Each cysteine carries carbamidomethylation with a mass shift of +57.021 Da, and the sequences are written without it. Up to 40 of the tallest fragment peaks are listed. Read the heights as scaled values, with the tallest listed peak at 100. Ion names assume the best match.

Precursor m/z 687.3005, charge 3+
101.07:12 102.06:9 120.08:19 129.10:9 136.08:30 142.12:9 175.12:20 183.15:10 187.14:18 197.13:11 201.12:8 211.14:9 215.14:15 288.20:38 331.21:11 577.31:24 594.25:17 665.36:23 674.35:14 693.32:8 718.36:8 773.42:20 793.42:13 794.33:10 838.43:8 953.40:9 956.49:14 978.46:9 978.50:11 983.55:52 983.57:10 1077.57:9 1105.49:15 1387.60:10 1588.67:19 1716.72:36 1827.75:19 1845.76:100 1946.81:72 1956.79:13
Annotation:
101.07: Q immonium
102.06: E immonium
136.08: Y immonium
175.12: y1
187.14: a2
197.13: b2-H2O
215.14: b2
594.25: y4
693.32: y5
953.40: y7
1387.60: y10
1716.72: y13
1827.75: y14-H2O
1845.76: y14
1946.81: y15
Candidate: LTEEAERYDEMVQCMR (confident)
Modifications: only the fixed ones; Theoretical neutral mass: 2058.8809 Da; Precursor error: -0.6 ppm; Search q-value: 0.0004; Measured neutral mass: 2058.880 Da; Stretches of unproven order: E4-E6, R7-D9, E10-M11, Q13-M15

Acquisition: The sample comes from Trypanosoma brucei. Recorded for this sample: material: cells; time: bloodstream form. Protein digestion was performed with trypsin. Instrument | Q Exactive. Fragment peaks have been charge-reduced to 1+ wherever their charge could be determined.